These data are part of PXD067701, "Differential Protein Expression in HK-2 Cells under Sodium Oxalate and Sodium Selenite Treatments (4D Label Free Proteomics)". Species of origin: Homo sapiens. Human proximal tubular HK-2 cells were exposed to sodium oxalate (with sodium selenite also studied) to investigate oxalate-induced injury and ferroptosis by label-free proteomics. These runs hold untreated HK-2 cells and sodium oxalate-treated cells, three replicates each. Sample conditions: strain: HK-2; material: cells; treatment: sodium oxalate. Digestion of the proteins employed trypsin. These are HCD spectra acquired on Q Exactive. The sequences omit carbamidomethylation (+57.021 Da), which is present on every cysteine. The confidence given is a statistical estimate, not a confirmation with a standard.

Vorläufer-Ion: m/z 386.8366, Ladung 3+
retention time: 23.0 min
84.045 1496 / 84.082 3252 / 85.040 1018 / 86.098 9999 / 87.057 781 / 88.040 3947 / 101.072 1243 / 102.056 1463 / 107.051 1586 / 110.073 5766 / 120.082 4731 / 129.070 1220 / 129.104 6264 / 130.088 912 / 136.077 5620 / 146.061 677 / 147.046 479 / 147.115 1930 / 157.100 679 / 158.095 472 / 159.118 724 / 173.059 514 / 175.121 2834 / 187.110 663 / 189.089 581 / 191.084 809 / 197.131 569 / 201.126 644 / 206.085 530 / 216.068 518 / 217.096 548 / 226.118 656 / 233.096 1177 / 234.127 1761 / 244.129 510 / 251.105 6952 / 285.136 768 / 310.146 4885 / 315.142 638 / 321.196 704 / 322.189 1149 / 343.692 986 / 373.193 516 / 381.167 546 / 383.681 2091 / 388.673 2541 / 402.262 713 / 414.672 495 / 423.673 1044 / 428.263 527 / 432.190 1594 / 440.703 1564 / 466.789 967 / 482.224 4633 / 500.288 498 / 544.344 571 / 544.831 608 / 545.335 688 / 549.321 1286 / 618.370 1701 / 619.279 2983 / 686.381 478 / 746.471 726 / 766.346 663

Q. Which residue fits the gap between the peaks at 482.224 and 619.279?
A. Gap: 137.055 | Match: histidine (H) | Residue mass: 137.059

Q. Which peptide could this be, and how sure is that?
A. DYNFHCFR
ID confidence: confident

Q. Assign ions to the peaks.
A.
y1 175.121
y2 322.189
y3 482.224
y4 619.279
y4^2 310.146
y5^2 383.681
y6^2 440.703
y1-NH3 158.095
y6-NH3^2 432.190
a1 88.040
a2 251.105
int FH 285.136
Imm-N 87.057
Imm-H 110.073
Imm-F 120.082
Imm-Y 136.077